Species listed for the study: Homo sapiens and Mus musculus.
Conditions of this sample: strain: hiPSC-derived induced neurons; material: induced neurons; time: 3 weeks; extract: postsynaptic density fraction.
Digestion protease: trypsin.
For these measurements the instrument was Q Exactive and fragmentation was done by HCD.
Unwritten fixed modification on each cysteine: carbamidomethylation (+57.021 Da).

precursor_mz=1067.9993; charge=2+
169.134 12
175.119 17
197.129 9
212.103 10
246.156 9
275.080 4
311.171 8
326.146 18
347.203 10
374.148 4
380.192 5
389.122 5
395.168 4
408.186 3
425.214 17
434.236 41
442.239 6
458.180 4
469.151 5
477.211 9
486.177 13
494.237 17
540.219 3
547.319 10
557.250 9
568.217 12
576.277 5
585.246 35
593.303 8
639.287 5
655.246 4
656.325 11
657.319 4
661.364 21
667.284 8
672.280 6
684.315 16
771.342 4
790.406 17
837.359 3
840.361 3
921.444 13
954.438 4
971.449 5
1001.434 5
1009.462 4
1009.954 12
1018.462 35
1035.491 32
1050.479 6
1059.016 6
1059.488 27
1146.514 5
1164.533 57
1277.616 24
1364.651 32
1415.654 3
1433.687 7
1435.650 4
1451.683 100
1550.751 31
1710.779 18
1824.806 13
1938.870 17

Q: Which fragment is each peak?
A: [(169.134, "a(2)"), (175.119, "y(1)"), (197.129, "b(2)"), (212.103, "internal PN"), (246.156, "y(2)"), (275.080, "internal NC"), (311.171, "b(3)"), (326.146, "internal PNN"), (347.203, "y(3)"), (374.148, "internal NCV"), (389.122, "internal NNC"), (408.186, "b(4)-NH3"), (425.214, "b(4)"), (434.236, "y(4)"), (486.177, "internal PNNC"), (547.319, "y(5)"), (557.250, "a(5)"), (568.217, "b(5)-NH3"), (585.246, "b(5)"), (661.364, "y(6)"), (667.284, "b(6)-NH3"), (672.280, "internal PNNCVS"), (684.315, "b(6)"), (771.342, "b(7)"), (790.406, "y(7)"), (840.361, "b(8)-H2O"), (921.444, "y(8)"), (954.438, "b(9)-NH3"), (1009.462, "y(18)-H2O 2+"), (1009.954, "y(18)-NH3 2+"), (1018.462, "y(18) 2+"), (1035.491, "y(9)"), (1059.488, "precursor-NH3 2+"), (1146.514, "y(10)-H2O"), (1164.533, "y(10)"), (1277.616, "y(11)"), (1364.651, "y(12)"), (1451.683, "y(13)"), (1550.751, "y(14)"), (1710.779, "y(15)"), (1938.870, "y(17)")]

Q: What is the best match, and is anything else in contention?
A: VPNNCVSSIENMENISTAR 0.99

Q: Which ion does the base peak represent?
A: At m/z 1451.683 the ion is y(13), which denotes the last 13 residues (SSIENMENISTAR), charge 1+.